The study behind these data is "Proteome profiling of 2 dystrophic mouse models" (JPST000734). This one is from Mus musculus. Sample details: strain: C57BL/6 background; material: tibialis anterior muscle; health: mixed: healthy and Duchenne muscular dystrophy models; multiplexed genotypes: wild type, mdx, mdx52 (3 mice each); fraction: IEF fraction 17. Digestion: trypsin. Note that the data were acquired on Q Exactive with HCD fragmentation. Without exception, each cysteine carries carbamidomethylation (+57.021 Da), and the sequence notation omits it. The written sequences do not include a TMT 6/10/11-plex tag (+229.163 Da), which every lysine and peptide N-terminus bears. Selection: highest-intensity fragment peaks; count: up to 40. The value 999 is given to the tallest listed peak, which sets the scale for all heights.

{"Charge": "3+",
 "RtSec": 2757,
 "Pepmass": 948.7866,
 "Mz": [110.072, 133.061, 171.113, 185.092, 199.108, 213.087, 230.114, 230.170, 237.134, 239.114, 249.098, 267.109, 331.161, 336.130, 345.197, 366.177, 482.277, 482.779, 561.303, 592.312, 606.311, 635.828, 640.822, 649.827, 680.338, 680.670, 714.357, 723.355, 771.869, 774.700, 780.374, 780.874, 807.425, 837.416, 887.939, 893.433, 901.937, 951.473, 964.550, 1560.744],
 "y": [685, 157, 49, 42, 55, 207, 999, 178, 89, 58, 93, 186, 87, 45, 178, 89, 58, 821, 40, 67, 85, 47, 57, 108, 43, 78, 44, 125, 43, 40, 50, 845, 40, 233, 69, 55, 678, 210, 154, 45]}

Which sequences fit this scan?
DKFDSCSFDLEVHESTGTTPN
Chance of being right: 99%

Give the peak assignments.
H immonium 110.072
y1 133.061
internal TP-CO 171.113
internal TP 199.108
y2-NH3 213.087
y2 230.114
cleaved tag 230.170
internal VH 237.134
internal HE-CO 239.114
internal HE-H2O 249.098
internal HE 267.109
y3 331.161
b1 345.197
internal EVH 366.177
b4²⁺ 482.779
b6²⁺ 606.311
b7-H2O²⁺ 640.822
b7²⁺ 649.827
b8-H2O²⁺ 714.357
b8²⁺ 723.355
b9-H2O²⁺ 771.869
b9²⁺ 780.874
b10²⁺ 837.416
b11²⁺ 901.937
b12²⁺ 951.473
b4 964.550
b9 1560.744

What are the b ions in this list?
b1, b4, b6, b7, b8, b9, b10, b11 and b12.

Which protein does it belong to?
Myosin-binding protein C, slow-type (Mybpc1, A0A571BEN1), residues 135 to 155.

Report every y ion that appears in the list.
y1, y2 and y3.

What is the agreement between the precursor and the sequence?
Expected m/z 948.7848; deviation +1.9 ppm.